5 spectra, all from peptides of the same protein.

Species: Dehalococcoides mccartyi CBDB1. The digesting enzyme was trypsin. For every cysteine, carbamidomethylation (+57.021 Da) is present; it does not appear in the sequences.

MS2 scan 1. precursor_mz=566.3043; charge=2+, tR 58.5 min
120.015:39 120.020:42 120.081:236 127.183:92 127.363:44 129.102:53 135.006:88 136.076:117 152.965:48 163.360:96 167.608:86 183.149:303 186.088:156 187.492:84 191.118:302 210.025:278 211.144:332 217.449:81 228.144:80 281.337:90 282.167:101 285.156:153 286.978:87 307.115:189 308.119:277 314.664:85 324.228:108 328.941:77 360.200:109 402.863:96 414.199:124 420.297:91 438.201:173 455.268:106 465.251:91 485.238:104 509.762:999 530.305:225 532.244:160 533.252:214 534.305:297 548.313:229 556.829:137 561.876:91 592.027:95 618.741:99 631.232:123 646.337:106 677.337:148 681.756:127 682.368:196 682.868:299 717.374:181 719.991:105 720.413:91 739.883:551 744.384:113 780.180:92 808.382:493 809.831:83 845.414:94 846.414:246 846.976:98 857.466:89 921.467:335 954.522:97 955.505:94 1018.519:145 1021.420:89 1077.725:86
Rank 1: LPIMM[Oxidation]AVANR
Est. probability: 99%
Annotation: y9^2 at 509.762, y7 at 808.382, y8 at 921.467, b2 at 211.144, a2 at 183.149, prec-CH4SO^2 at 534.305, y5 at 530.305, int. VAN at 285.156, y6 at 677.337, y9 at 1018.519, y7-CH4SO at 744.384, y3 at 360.200, b3 at 324.228, b4 at 455.268, y9-CH4SO at 954.522, y8-CH4SO at 857.466

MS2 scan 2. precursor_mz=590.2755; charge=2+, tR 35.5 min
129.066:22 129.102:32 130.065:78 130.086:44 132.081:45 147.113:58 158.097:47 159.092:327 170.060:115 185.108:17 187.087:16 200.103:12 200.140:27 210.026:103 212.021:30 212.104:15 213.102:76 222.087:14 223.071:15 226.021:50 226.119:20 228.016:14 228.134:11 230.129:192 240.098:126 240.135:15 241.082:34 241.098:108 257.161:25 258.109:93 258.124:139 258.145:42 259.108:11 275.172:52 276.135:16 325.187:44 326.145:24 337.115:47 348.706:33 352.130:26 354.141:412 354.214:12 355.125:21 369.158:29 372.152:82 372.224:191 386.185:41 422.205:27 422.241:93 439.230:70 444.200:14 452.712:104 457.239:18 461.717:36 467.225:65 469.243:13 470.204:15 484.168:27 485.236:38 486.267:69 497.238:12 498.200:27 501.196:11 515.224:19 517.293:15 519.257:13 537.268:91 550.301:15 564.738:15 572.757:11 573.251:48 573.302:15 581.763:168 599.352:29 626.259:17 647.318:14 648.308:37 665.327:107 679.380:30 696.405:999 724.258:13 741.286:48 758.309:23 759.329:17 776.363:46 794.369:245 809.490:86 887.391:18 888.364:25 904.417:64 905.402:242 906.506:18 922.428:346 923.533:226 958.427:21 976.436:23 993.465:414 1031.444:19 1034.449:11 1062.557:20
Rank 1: WAQEQDFQK
Est. probability: 99%
Annotation: y8 at 993.465, y7 at 922.428, imm(W) at 159.092, y6 at 794.369, y7-NH3 at 905.402, a2 at 230.129, prec-NH3^2 at 581.763, b2 at 258.124, y5 at 665.327, y7-H2O^2 at 452.712, y3 at 422.241, y4 at 537.268, y7-H2O at 904.417, y1 at 147.113, y2 at 275.172, b6-NH3 at 741.286, y6-H2O at 776.363, y1-NH3 at 130.086, y2-NH3 at 258.145, b3 at 386.185, y7^2 at 461.717, y1-H2O at 129.102, b3-NH3 at 369.158, b4-NH3 at 498.200, y2-H2O at 257.161, b6 at 758.309, y8-NH3 at 976.436, b4 at 515.224, b5-NH3 at 626.259, int. FQ at 276.135, y5-H2O at 647.318, y4-H2O at 519.257, y8^2 at 497.238, int. AQ at 200.103, int. QEQD at 501.196
Further peaks fit a co-eluting peptide: EQNLPLNPQK (2+, m/z 590.82): b2 at 258.109, b3 at 372.152, y3 at 372.224, b4 at 485.236, y4 at 486.267, y5 at 599.352, y6 at 696.405, y7 at 809.490, y8 at 923.533

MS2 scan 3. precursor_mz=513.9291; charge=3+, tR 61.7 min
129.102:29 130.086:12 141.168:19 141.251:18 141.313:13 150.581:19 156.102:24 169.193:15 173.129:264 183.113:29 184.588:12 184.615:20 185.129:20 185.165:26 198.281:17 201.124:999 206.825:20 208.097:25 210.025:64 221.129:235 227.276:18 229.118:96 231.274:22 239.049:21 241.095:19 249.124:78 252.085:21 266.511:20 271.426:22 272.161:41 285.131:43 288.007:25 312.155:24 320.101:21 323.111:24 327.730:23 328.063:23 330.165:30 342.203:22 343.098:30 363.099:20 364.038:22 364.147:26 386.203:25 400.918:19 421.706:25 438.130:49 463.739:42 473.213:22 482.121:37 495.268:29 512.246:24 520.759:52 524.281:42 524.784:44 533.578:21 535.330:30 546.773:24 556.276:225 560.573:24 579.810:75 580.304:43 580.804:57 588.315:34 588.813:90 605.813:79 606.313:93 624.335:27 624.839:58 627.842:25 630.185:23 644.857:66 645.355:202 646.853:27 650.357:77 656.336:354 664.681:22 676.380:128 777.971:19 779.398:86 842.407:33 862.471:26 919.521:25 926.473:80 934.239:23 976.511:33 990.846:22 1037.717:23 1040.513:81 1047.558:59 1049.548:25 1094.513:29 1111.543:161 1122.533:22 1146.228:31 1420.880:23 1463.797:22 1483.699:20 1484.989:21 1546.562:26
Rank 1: DITVANFEDIM[Oxidation]KK
Est. probability: 99%
Annotation: a2 at 201.124, y11^2 at 656.336, y9^2 at 556.276, y9 at 1111.543, b2 at 229.118, y10^2 M+1 at 606.313, y6 at 779.398, y8 at 1040.513, y7 at 926.473, y10^2 at 605.813, y5 at 650.357, y8^2 at 520.759, y9-CH4SO^2 M+1 at 524.784, y7^2 at 463.739, y9-CH4SO^2 at 524.281, int. TVA at 272.161, y8-CH4SO at 976.511, b3 at 330.165, y4 at 535.330, y9-NH3 at 1094.513, y1-H2O at 129.102, y11-CH4SO^2 at 624.335, y7-CH4SO at 862.471, int. TVAN at 386.203, b3-H2O at 312.155, y8-NH3^2 at 512.246, y1-NH3 at 130.086

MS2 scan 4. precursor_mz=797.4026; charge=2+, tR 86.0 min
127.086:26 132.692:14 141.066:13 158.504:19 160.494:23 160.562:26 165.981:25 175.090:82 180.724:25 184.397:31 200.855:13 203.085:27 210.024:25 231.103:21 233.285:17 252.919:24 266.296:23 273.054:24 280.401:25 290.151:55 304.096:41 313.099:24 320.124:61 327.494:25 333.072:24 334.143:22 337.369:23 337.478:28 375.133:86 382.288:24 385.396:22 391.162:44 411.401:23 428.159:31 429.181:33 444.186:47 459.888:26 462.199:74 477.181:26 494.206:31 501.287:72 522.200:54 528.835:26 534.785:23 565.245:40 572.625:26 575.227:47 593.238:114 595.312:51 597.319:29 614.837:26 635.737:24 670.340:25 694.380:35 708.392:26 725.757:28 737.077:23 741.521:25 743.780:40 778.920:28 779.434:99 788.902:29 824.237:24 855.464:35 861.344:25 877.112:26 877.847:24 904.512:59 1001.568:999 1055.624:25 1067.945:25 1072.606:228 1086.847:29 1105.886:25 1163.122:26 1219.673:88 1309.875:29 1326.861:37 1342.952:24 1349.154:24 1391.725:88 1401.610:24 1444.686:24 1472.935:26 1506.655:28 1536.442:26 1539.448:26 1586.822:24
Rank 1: AMGDFAPPVIFTEAK
Est. probability: 99%
Annotation: y9 at 1001.568, y10 at 1072.606, b6 at 593.238, y11 at 1219.673, y13 at 1391.725, b4 at 375.133, a2 at 175.090, y9^2 at 501.287, int. GDF at 320.124, y8 at 904.512, b5 at 522.200, y5 at 595.312, b6-H2O at 575.227, int. GDFA at 391.162, int. MGD at 304.096, a6 at 565.245, a5 at 494.206, b2 at 203.085, y6 at 708.392

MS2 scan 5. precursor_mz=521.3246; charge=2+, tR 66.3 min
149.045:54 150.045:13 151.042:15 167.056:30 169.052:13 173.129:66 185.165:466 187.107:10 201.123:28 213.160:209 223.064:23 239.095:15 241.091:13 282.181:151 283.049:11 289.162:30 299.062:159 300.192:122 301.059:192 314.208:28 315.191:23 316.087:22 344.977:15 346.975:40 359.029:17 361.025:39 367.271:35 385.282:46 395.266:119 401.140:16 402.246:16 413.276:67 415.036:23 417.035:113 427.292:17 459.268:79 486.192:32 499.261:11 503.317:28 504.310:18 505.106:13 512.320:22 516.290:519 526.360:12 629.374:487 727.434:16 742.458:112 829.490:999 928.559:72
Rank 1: IVSIIGGLGGR
Est. probability: 99%
Annotation: y9 at 829.490, y6 at 516.290, y7 at 629.374, a2 at 185.165, b2 at 213.160, b3-H2O at 282.181, b3 at 300.192, b4-H2O at 395.266, y8 at 742.458, y5 at 459.268, y10 at 928.559, b4 at 413.276, int. SI-CO at 173.129, a4 at 385.282, y3 at 289.162, int. SI at 201.123, int. SII at 314.208, y7^2 at 315.191, prec-H2O^2 at 512.320, y4 at 402.246, b5 at 526.360, y6-NH3 at 499.261, int. VS at 187.107

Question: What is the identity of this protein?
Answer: Pyruvic-ferredoxin oxidoreductase, alpha subunit (porA, A0A916P4A3).

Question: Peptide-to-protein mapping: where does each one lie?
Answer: LPIMMAVANR (99-108), AMGDFAPPVIFTEAK (206-220), WAQEQDFQK (221-229), IVSIIGGLGGR (347-357), DITVANFEDIMKK (358-370).

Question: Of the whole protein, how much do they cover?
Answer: Residues covered: 58; residues in the protein: 390; coverage: 15%.